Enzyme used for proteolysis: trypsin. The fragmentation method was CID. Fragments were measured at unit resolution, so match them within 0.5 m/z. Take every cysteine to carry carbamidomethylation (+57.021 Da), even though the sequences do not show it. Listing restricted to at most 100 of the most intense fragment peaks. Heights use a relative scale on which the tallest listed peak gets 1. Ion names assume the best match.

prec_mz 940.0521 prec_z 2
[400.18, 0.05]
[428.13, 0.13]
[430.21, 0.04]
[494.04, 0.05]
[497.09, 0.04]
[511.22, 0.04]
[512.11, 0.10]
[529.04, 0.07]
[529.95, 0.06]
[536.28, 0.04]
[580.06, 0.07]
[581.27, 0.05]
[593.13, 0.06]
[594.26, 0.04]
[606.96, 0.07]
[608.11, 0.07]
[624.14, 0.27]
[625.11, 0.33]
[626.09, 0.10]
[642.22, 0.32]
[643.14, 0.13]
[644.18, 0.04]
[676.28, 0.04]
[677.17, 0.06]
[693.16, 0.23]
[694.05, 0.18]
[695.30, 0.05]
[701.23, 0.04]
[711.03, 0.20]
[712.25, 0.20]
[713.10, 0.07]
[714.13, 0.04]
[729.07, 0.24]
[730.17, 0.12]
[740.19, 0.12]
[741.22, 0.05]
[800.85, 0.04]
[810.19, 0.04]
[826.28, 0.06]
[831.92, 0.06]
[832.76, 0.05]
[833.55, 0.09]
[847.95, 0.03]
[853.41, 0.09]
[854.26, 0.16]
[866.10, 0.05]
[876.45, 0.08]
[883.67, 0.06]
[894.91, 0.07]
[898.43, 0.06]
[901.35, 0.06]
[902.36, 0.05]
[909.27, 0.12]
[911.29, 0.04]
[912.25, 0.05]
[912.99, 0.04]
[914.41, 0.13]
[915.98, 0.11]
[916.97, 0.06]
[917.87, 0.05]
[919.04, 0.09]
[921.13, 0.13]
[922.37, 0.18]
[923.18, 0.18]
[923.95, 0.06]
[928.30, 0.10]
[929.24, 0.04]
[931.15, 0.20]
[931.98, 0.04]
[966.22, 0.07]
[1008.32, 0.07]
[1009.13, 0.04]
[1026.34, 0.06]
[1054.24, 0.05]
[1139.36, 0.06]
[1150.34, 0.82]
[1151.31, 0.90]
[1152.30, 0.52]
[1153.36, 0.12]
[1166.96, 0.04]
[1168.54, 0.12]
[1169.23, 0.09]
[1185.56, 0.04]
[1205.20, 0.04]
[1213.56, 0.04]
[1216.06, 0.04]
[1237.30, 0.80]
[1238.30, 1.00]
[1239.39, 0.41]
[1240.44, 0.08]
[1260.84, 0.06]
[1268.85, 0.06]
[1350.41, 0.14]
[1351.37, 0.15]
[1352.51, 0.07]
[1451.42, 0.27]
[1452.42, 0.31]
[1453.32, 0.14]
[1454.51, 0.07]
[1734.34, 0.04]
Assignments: 1150.34: y10, 1237.30: y11, 625.11: b6-NH3, 642.22: b6, 1452.42: y13 isotope, 624.14: b6-H2O, 1451.42: y13, 729.07: b7, 712.25: b7-NH3, 711.03: b7-H2O, 1351.37: y12 isotope, 1350.41: y12, 643.14: b6 isotope, 428.13: b4, 740.19: y6, 730.17: b7 isotope, 512.11: b5-NH3, 626.09: b6-NH3 isotope, 853.41: y7, 1008.32: b10-H2O, 529.04: b5, 966.22: y8, 713.10: b7-NH3 isotope, 593.13: y5, 826.28: b8, 1026.34: b10, 1139.36: b11, 741.22: y6 isotope, 701.23: a7
Call: ITNVTLSPSIIFGYLLK
How sure: 0.99
Monoisotopic mass: 1878.0866 Da; Precursor mass error: +1.6 ppm; Matched intensity: 41%; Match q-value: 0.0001; Precursor neutral mass: 1878.090 Da